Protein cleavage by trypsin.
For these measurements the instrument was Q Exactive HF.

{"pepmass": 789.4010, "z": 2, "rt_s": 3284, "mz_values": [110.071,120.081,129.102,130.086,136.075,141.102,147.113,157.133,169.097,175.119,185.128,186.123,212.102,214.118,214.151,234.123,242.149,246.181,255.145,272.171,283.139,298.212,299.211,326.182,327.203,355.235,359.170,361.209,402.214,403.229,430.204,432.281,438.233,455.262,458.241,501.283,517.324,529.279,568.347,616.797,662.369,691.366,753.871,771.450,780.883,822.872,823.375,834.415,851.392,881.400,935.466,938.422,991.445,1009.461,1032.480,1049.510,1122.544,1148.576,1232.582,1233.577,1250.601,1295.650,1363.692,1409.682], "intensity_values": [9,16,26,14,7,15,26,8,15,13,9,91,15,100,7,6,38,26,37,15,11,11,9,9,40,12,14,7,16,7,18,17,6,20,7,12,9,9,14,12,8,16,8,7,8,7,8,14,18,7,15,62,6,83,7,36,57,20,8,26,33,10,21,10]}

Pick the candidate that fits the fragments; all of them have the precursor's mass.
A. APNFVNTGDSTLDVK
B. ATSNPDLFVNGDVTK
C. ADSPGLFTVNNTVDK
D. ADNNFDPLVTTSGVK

Answer A: APNFVNTGDSTLDVK. The matched b and y ions number 15 for A, 2 for B, 3 for C and 3 for D.

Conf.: good
Annotation: 120.081 [imm F], 129.102 [y1-18], 130.086 [y1-17], 141.102 [a2], 147.113 [y1], 169.097 [b2], 246.181 [y2], 255.145 [a3], 283.139 [b3], 359.170 [PNF internal], 361.209 [y3], 402.214 [a4], 430.204 [b4], 458.241 [PNFV internal], 501.283 [a5], 529.279 [b5], 662.369 [y6], 753.871 [y14(2+)], 780.883 [precursor-17(2+)], 834.415 [y8], 935.466 [y9], 1032.480 [y10-17], 1049.510 [y10], 1148.576 [y11], 1295.650 [y12], 1409.682 [y13]
Another precursor seems to contribute: NVIQLASC(+57.02)GSDSVVK (2+, m/z 788.90): 214.118 [b2], 327.203 [b3], 432.281 [y4], 455.262 [b4], 568.347 [b5], 851.392 [y8], 938.422 [y9], 1009.461 [y10], 1122.544 [y11], 1250.601 [y12], 1363.692 [y13]